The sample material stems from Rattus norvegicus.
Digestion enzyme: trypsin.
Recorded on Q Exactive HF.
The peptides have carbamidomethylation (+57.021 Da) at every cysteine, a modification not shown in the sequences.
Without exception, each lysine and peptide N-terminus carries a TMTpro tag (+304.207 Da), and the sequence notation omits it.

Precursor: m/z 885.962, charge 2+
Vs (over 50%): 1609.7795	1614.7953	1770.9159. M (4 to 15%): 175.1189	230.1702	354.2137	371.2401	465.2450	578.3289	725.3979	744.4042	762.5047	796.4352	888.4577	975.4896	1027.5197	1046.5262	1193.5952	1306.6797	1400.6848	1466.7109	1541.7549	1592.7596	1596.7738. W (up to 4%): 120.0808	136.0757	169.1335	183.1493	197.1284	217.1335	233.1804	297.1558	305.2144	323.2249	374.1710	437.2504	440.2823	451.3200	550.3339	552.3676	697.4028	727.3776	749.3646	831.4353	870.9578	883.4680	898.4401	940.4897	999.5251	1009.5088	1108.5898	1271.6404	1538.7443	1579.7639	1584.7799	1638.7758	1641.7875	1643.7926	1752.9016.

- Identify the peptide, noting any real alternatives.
  CLFASGSPFEPVR
How sure: secure, 99%
Competing matches: none

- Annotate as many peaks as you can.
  [(175.12, "y1"), (371.24, "y3"), (744.40, "y6"), (831.44, "y7"), (888.46, "y8"), (975.49, "y9"), (1046.53, "y10"), (1193.60, "y11"), (1306.68, "y12"), (465.25, "b1"), (578.33, "b2"), (725.40, "b3"), (796.44, "b4"), (883.47, "b5"), (940.49, "b6"), (1027.52, "b7"), (1271.64, "b9"), (1400.68, "b10"), (354.21, "y3-NH3"), (727.38, "y6-NH3"), (1009.51, "b7-H2O"), (437.25, "a1"), (550.33, "a2"), (697.40, "a3"), (999.53, "a7"), (1770.92, "precursor"), (374.17, "PFE internal"), (120.08, "imm(F)"), (305.21, "whole tag")]

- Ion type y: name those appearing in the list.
  y1, y3, y6, y7, y8, y9, y10, y11 and y12.

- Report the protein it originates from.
  Malic enzyme (Me2, A0A0G2K502), residues 455 to 467.

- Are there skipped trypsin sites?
  There are none.

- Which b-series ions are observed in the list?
  b1, b2, b3, b4, b5, b6, b7, b9 and b10.